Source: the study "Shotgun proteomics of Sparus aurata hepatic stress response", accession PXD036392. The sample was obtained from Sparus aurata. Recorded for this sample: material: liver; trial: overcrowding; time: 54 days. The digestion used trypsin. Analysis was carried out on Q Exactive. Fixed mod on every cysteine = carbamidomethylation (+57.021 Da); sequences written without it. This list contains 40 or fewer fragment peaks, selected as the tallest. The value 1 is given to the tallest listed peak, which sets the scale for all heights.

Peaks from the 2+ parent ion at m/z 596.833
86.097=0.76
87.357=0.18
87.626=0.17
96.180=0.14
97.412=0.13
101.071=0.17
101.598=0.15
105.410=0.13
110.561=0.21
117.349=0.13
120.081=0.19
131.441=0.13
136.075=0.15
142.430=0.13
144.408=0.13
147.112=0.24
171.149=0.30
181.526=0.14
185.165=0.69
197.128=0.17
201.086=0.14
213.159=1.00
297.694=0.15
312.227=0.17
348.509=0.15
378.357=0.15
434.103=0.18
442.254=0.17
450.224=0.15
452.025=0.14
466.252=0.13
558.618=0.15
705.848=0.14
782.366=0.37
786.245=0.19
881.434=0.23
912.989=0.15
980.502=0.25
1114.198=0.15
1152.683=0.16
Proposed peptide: VLVVSSQFEGK (90%)
Chemical formula: C54H89N13O17
Theoretical neutral mass: 1191.6499 Da
Cleavages seen: 4 of 10
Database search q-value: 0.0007
Protein match: BolA family member 2B (BOLA2B, A0A671URR6)
Residues whose order the peaks leave open: V1-L2, S5-G10
Annotation: {"86.097": "imm(L/I)", "101.071": "imm(Q)", "120.081": "imm(F)", "147.112": "y1", "185.165": "a2", "213.159": "b2", "312.227": "b3", "782.366": "y7", "881.434": "y8", "980.502": "y9"}